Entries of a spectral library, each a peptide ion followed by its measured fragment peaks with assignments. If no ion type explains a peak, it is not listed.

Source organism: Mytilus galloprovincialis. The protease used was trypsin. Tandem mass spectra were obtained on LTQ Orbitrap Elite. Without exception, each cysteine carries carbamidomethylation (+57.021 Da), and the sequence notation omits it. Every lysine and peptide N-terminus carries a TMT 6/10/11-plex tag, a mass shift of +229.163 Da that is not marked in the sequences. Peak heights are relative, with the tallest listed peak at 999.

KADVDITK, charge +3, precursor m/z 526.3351
> 990.573 142 y7
> 987.588 567 b5
> 804.498 269 y5
> 773.492 294 b3
> 705.440 199 y4
> 590.408 304 y3
> 477.323 532 y2
> 387.250 116 b3++
> 376.275 324 y1
> 230.170 999 tag ion
Est. probability: 99%

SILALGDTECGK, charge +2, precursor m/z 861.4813
> 1292.669 73 y10
> 1108.551 154 y8
> 995.469 151 y7
> 899.537 114 b7
> 823.418 148 y5
> 614.406 459 b4
> 593.328 154 y3
> 586.412 76 a4
> 543.370 516 b3
> 515.376 93 a3
> 433.298 93 y2
> 430.286 419 b2
> 402.291 189 a2
> 376.275 94 y1
> 317.202 578 b1
> 289.208 151 a1
> 230.170 999 tag ion
Est. probability: 99%

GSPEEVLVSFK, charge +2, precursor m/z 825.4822
> 1050.641 69 y7
> 1040.582 109 b8
> 1012.588 53 a8
> 941.515 645 b7
> 921.598 103 y6
> 913.518 67 a7
> 828.430 591 b6
> 822.529 131 y5
> 800.436 344 a6
> 729.363 826 b5
> 711.353 50 b5-H2O
> 709.446 227 y4
> 701.368 373 a5
> 610.377 498 y3
> 600.320 321 b4
> 572.325 70 a4
> 523.344 180 y2
> 455.216 173 internal PEEV
> 443.177 105 internal SPEE
> 376.276 424 y1
> 374.224 353 b2
> 356.146 262 internal PEE
> 346.229 306 a2
> 342.204 52 internal EVL
> 287.192 268 b1
> 259.197 78 a1
> 230.170 999 tag ion
> 120.081 81 F immonium
Est. probability: 99%

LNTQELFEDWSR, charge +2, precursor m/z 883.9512
> 1424.646 238 y11
> 1319.668 188 b9
> 815.449 272 b5
> 686.406 158 b4
> 558.345 171 b3
> 448.230 568 y3
> 343.255 278 b1
> 315.259 114 a1
> 230.170 999 tag ion
> 175.119 402 y1
> 159.091 406 W immonium
> 120.081 281 F immonium
Est. probability: 98%